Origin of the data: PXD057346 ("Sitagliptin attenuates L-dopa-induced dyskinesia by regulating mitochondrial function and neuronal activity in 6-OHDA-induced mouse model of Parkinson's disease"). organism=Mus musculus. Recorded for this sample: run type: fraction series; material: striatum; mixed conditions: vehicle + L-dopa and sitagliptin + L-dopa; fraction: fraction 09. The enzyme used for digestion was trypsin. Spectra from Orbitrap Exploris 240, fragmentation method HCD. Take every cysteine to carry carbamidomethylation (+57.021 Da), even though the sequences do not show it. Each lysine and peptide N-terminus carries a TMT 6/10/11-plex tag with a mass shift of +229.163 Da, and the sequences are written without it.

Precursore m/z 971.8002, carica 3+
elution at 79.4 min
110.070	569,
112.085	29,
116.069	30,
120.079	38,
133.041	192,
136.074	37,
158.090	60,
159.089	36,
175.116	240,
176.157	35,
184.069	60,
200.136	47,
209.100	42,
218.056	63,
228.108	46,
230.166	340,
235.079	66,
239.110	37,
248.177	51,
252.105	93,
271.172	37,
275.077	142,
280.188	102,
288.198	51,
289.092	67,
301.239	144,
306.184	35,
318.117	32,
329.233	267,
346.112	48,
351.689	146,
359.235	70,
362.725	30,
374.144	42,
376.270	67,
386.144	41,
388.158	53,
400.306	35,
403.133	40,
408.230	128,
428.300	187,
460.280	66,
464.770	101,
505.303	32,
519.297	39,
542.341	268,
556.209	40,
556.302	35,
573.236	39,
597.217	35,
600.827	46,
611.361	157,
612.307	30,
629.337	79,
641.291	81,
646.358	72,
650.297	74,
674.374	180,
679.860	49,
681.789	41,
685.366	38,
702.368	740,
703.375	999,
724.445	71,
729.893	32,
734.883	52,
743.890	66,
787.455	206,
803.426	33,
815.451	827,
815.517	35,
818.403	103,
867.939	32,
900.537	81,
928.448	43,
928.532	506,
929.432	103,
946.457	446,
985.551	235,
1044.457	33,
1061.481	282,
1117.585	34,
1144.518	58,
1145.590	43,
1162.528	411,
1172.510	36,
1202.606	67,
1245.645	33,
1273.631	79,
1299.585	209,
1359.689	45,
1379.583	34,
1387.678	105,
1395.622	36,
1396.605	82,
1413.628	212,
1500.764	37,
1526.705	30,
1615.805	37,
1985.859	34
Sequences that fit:
1) VVNCLIGCGANINHTDQDGWTALR [99%]
Modified residues: only the fixed ones
Theoretical neutral mass: 2912.4224 Da
Precursor mass error: -15.0 ppm
Explained intensity: 82%
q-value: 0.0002
Protein: Ankyrin repeat domain 50 (Ankrd50, F7BE84)
Position in protein: 556-579
Organism: Mus musculus
Annotation: y1 +R 175.116, y2 +L 288.198, y3 +A 359.235, y4 +T 460.280, y5 +W 646.358, y6 +G 703.375, y7 +D 818.403, y8 +Q 946.457, y9 +D 1061.481, y10 +T 1162.528, y11 +H 1299.585, y11²⁺ 650.297, y12 +N 1413.628, y13 +I 1526.705, y18 1985.859, b1 +V 329.233, b2 +V 428.300, b3 +N 542.341, b4 +C 702.368, b5 +L 815.451, b6 +I 928.532, b7 +G 985.551, b8 +C 1145.590, b9 +G 1202.606, b10 +A 1273.631, b11 +N 1387.678, b12 +I 1500.764, y1-NH3 158.090, y2-NH3 271.172, y5-NH3 629.337, y6-H2O 685.366, y8-H2O 928.448, y8-NH3 929.432, y9-NH3 1044.457, y10-H2O 1144.518, y11-H2O²⁺ 641.291, y12-H2O 1395.622, y12-NH3 1396.605, a1 301.239, a2 400.306, a4 674.374, a5 787.455, a6 900.537, a8 1117.585, a10 1245.645, a11 1359.689, int. GC 218.056, int. HT 239.110, int. NH 252.105, int. NC 275.077, int. CGA 289.092, int. GCGA 346.112, int. VNC 374.144, int. NCL 388.158, int. CGAN 403.133, Imm-H 110.070, Imm-R-NH3 112.085, Imm-C(cam) 133.041, Imm-W 159.089, whole tag 230.166